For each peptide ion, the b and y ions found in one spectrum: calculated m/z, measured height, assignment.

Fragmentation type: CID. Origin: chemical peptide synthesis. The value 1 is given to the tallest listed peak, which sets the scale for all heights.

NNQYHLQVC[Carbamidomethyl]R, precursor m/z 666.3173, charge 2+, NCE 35
mass_to_charge=657.274 | int=1.00 | assignment=b5 / mass_to_charge=812.420 | int=0.94 | assignment=y6 / mass_to_charge=975.483 | int=0.64 | assignment=y7 / mass_to_charge=675.361 | int=0.58 | assignment=y5 / mass_to_charge=562.277 | int=0.52 | assignment=y4 / mass_to_charge=609.296 | int=0.36 | assignment=y9(2+) / mass_to_charge=357.152 | int=0.30 | assignment=b3 / mass_to_charge=434.218 | int=0.30 | assignment=y3
mass_to_charge=770.358 | int=0.30 | assignment=b6 / mass_to_charge=520.215 | int=0.27 | assignment=b4 / mass_to_charge=898.417 | int=0.21 | assignment=b7 / mass_to_charge=997.485 | int=0.21 | assignment=b8 / mass_to_charge=335.150 | int=0.18 | assignment=y2 / mass_to_charge=552.274 | int=0.18 | assignment=y8(2+) / mass_to_charge=1103.542 | int=0.15 | assignment=y8 / mass_to_charge=229.093 | int=0.09 | assignment=b2
mass_to_charge=1157.516 | int=0.09 | assignment=b9 / mass_to_charge=406.713 | int=0.06 | assignment=y6(2+) / mass_to_charge=488.245 | int=0.06 | assignment=y7(2+) / mass_to_charge=579.261 | int=0.06 | assignment=b9(2+)

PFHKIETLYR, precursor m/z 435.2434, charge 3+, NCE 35
mass_to_charge=530.301 | int=1.00 | assignment=y8(2+) / mass_to_charge=552.314 | int=0.31 | assignment=y4 / mass_to_charge=603.835 | int=0.31 | assignment=y9(2+) / mass_to_charge=376.708 | int=0.14 | assignment=b6(2+) / mass_to_charge=312.187 | int=0.11 | assignment=b5(2+) / mass_to_charge=681.357 | int=0.11 | assignment=y5 / mass_to_charge=565.306 | int=0.10 | assignment=b9(2+) / mass_to_charge=794.441 | int=0.09 | assignment=y6
mass_to_charge=245.128 | int=0.08 | assignment=b2 / mass_to_charge=338.182 | int=0.08 | assignment=y2 / mass_to_charge=461.771 | int=0.08 | assignment=y7(2+) / mass_to_charge=382.187 | int=0.07 | assignment=b3 / mass_to_charge=451.266 | int=0.07 | assignment=y3 / mass_to_charge=255.645 | int=0.06 | assignment=b4(2+) / mass_to_charge=427.232 | int=0.04 | assignment=b7(2+) / mass_to_charge=483.774 | int=0.04 | assignment=b8(2+)
mass_to_charge=510.282 | int=0.04 | assignment=b4 / mass_to_charge=922.536 | int=0.04 | assignment=y7 / mass_to_charge=175.119 | int=0.03 | assignment=y1 / mass_to_charge=397.724 | int=0.03 | assignment=y6(2+) / mass_to_charge=623.366 | int=0.02 | assignment=b5 / mass_to_charge=226.137 | int=0.01 | assignment=y3(2+) / mass_to_charge=276.661 | int=0.01 | assignment=y4(2+) / mass_to_charge=752.409 | int=0.01 | assignment=b6

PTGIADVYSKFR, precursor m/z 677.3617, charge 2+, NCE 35
mass_to_charge=985.510 | int=1.00 | assignment=y8 / mass_to_charge=578.311 | int=0.63 | assignment=y10(2+) / mass_to_charge=700.378 | int=0.57 | assignment=y5 / mass_to_charge=628.835 | int=0.56 | assignment=y11(2+) / mass_to_charge=799.446 | int=0.55 | assignment=y6 / mass_to_charge=914.473 | int=0.55 | assignment=y7 / mass_to_charge=537.314 | int=0.38 | assignment=y4 / mass_to_charge=555.277 | int=0.28 | assignment=b6
mass_to_charge=1155.616 | int=0.28 | assignment=y10 / mass_to_charge=369.213 | int=0.15 | assignment=b4 / mass_to_charge=440.250 | int=0.10 | assignment=b5 / mass_to_charge=654.346 | int=0.10 | assignment=b7 / mass_to_charge=1179.604 | int=0.10 | assignment=b11 / mass_to_charge=256.129 | int=0.09 | assignment=b3 / mass_to_charge=322.187 | int=0.09 | assignment=y2 / mass_to_charge=450.282 | int=0.08 | assignment=y3
mass_to_charge=1032.536 | int=0.08 | assignment=b10 / mass_to_charge=1256.663 | int=0.08 | assignment=y11 / mass_to_charge=493.259 | int=0.07 | assignment=y8(2+) / mass_to_charge=1098.594 | int=0.05 | assignment=y9 / mass_to_charge=549.801 | int=0.04 | assignment=y9(2+) / mass_to_charge=817.409 | int=0.04 | assignment=b8 / mass_to_charge=400.227 | int=0.03 | assignment=y6(2+) / mass_to_charge=457.740 | int=0.03 | assignment=y7(2+)
mass_to_charge=904.441 | int=0.03 | assignment=b9 / mass_to_charge=199.108 | int=0.02 | assignment=b2 / mass_to_charge=590.306 | int=0.02 | assignment=b11(2+)

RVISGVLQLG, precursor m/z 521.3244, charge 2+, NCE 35
mass_to_charge=483.808 | int=1.00 | assignment=b9(2+) / mass_to_charge=853.525 | int=0.34 | assignment=b8 / mass_to_charge=427.266 | int=0.19 | assignment=b8(2+) / mass_to_charge=612.383 | int=0.10 | assignment=b6 / mass_to_charge=725.467 | int=0.09 | assignment=b7 / mass_to_charge=189.123 | int=0.06 | assignment=y2 / mass_to_charge=430.266 | int=0.06 | assignment=y4 / mass_to_charge=363.237 | int=0.04 | assignment=b7(2+)
mass_to_charge=369.261 | int=0.04 | assignment=b3 / mass_to_charge=317.182 | int=0.03 | assignment=y3 / mass_to_charge=513.314 | int=0.03 | assignment=b5 / mass_to_charge=673.388 | int=0.03 | assignment=y7 / mass_to_charge=456.293 | int=0.01 | assignment=b4

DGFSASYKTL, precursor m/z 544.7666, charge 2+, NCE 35
mass_to_charge=769.409 | int=1.00 | assignment=y7 / mass_to_charge=611.340 | int=0.78 | assignment=y5 / mass_to_charge=856.384 | int=0.71 | assignment=b8 / mass_to_charge=957.431 | int=0.59 | assignment=b9 / mass_to_charge=682.377 | int=0.52 | assignment=y6 / mass_to_charge=233.150 | int=0.41 | assignment=y2 / mass_to_charge=479.219 | int=0.36 | assignment=b9(2+) / mass_to_charge=478.193 | int=0.34 | assignment=b5
mass_to_charge=524.308 | int=0.33 | assignment=y4 / mass_to_charge=320.124 | int=0.28 | assignment=b3 / mass_to_charge=728.289 | int=0.26 | assignment=b7 / mass_to_charge=361.245 | int=0.24 | assignment=y3 / mass_to_charge=458.742 | int=0.24 | assignment=y8(2+) / mass_to_charge=407.156 | int=0.21 | assignment=b4 / mass_to_charge=487.253 | int=0.16 | assignment=y9(2+) / mass_to_charge=565.225 | int=0.12 | assignment=b6
mass_to_charge=916.477 | int=0.05 | assignment=y8 / mass_to_charge=428.695 | int=0.03 | assignment=b8(2+)

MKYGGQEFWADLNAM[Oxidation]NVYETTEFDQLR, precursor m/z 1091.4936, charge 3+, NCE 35
mass_to_charge=1301.601 | int=1.00 | assignment=y10 / mass_to_charge=986.440 | int=0.58 | assignment=b17(2+) / mass_to_charge=1009.495 | int=0.43 | assignment=y8 / mass_to_charge=1138.537 | int=0.41 | assignment=y9 / mass_to_charge=908.447 | int=0.28 | assignment=y7 / mass_to_charge=678.357 | int=0.27 | assignment=y5 / mass_to_charge=807.400 | int=0.21 | assignment=y6 / mass_to_charge=1132.493 | int=0.16 | assignment=b19(2+)
mass_to_charge=936.906 | int=0.15 | assignment=b16(2+) / mass_to_charge=1127.498 | int=0.15 | assignment=b9 / mass_to_charge=1067.972 | int=0.13 | assignment=b18(2+) / mass_to_charge=941.419 | int=0.12 | assignment=b8 / mass_to_charge=1198.535 | int=0.12 | assignment=b10 / mass_to_charge=1313.562 | int=0.12 | assignment=b11 / mass_to_charge=1426.646 | int=0.12 | assignment=b12 / mass_to_charge=1514.712 | int=0.12 | assignment=y12
mass_to_charge=1304.587 | int=0.11 | assignment=y21(2+) / mass_to_charge=531.289 | int=0.10 | assignment=y4 / mass_to_charge=980.459 | int=0.10 | assignment=y16(2+) / mass_to_charge=1073.491 | int=0.10 | assignment=y18(2+) / mass_to_charge=1166.531 | int=0.10 | assignment=y19(2+) / mass_to_charge=416.262 | int=0.08 | assignment=y3 / mass_to_charge=1037.973 | int=0.08 | assignment=y17(2+) / mass_to_charge=794.350 | int=0.07 | assignment=b7
mass_to_charge=1183.017 | int=0.07 | assignment=b20(2+) / mass_to_charge=1371.596 | int=0.07 | assignment=b23(2+) / mass_to_charge=1540.689 | int=0.07 | assignment=b13 / mass_to_charge=1661.748 | int=0.07 | assignment=y13 / mass_to_charge=831.377 | int=0.06 | assignment=y13(2+) / mass_to_charge=1233.541 | int=0.06 | assignment=b21(2+) / mass_to_charge=1400.669 | int=0.06 | assignment=y11 / mass_to_charge=757.860 | int=0.05 | assignment=y12(2+)
mass_to_charge=923.917 | int=0.05 | assignment=y15(2+) / mass_to_charge=1298.062 | int=0.05 | assignment=b22(2+) / mass_to_charge=1549.681 | int=0.05 | assignment=b26(2+) / mass_to_charge=665.308 | int=0.04 | assignment=b6 / mass_to_charge=866.896 | int=0.04 | assignment=y14(2+) / mass_to_charge=879.884 | int=0.04 | assignment=b15(2+) / mass_to_charge=1240.065 | int=0.04 | assignment=y20(2+) / mass_to_charge=1611.726 | int=0.04 | assignment=b14
mass_to_charge=806.367 | int=0.03 | assignment=b14(2+) / mass_to_charge=1425.637 | int=0.03 | assignment=y24(2+) / mass_to_charge=1732.785 | int=0.03 | assignment=y14 / mass_to_charge=333.157 | int=0.02 | assignment=b6(2+) / mass_to_charge=404.203 | int=0.02 | assignment=y6(2+) / mass_to_charge=657.285 | int=0.02 | assignment=b11(2+) / mass_to_charge=713.827 | int=0.02 | assignment=b12(2+) / mass_to_charge=1507.169 | int=0.02 | assignment=y25(2+)
mass_to_charge=423.206 | int=0.01 | assignment=b3 / mass_to_charge=537.249 | int=0.01 | assignment=b5 / mass_to_charge=599.771 | int=0.01 | assignment=b10(2+) / mass_to_charge=700.838 | int=0.01 | assignment=y11(2+) / mass_to_charge=1493.139 | int=0.01 | assignment=b25(2+) / mass_to_charge=1846.828 | int=0.01 | assignment=y15

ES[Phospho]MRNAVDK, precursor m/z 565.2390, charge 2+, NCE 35
mass_to_charge=417.219 | int=1.00 | assignment=y7(2+) / mass_to_charge=262.140 | int=0.28 | assignment=y2 / mass_to_charge=546.288 | int=0.23 | assignment=y5 / mass_to_charge=500.718 | int=0.17 | assignment=y8(2+) / mass_to_charge=868.338 | int=0.14 | assignment=b7 / mass_to_charge=432.245 | int=0.13 | assignment=y4 / mass_to_charge=351.698 | int=0.12 | assignment=y6(2+) / mass_to_charge=492.186 | int=0.12 | assignment=b8(2+)
mass_to_charge=983.365 | int=0.11 | assignment=b8 / mass_to_charge=833.430 | int=0.09 | assignment=y7 / mass_to_charge=361.208 | int=0.07 | assignment=y3 / mass_to_charge=297.048 | int=0.05 | assignment=b2 / mass_to_charge=428.089 | int=0.05 | assignment=b3 / mass_to_charge=434.673 | int=0.05 | assignment=b7(2+) / mass_to_charge=385.139 | int=0.04 | assignment=b6(2+) / mass_to_charge=584.190 | int=0.02 | assignment=b4
mass_to_charge=698.233 | int=0.02 | assignment=b5 / mass_to_charge=702.389 | int=0.02 | assignment=y6 / mass_to_charge=769.270 | int=0.02 | assignment=b6

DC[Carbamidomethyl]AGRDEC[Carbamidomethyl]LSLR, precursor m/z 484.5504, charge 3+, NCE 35
mass_to_charge=588.793 | int=1.00 | assignment=y10(2+) / mass_to_charge=553.275 | int=0.58 | assignment=y9(2+) / mass_to_charge=276.065 | int=0.21 | assignment=b2 / mass_to_charge=375.235 | int=0.14 | assignment=y3 / mass_to_charge=446.713 | int=0.08 | assignment=y7(2+) / mass_to_charge=539.208 | int=0.06 | assignment=b9(2+) / mass_to_charge=402.651 | int=0.05 | assignment=b7(2+) / mass_to_charge=648.350 | int=0.05 | assignment=y5
mass_to_charge=347.102 | int=0.04 | assignment=b3 / mass_to_charge=488.319 | int=0.03 | assignment=y4 / mass_to_charge=288.203 | int=0.02 | assignment=y2 / mass_to_charge=324.679 | int=0.02 | assignment=y5(2+) / mass_to_charge=560.225 | int=0.02 | assignment=b5 / mass_to_charge=675.252 | int=0.02 | assignment=b6 / mass_to_charge=389.200 | int=0.01 | assignment=y6(2+) / mass_to_charge=582.724 | int=0.01 | assignment=b10(2+)
mass_to_charge=639.266 | int=0.01 | assignment=b11(2+) / mass_to_charge=668.808 | int=0.01 | assignment=y11(2+) / mass_to_charge=804.294 | int=0.01 | assignment=b7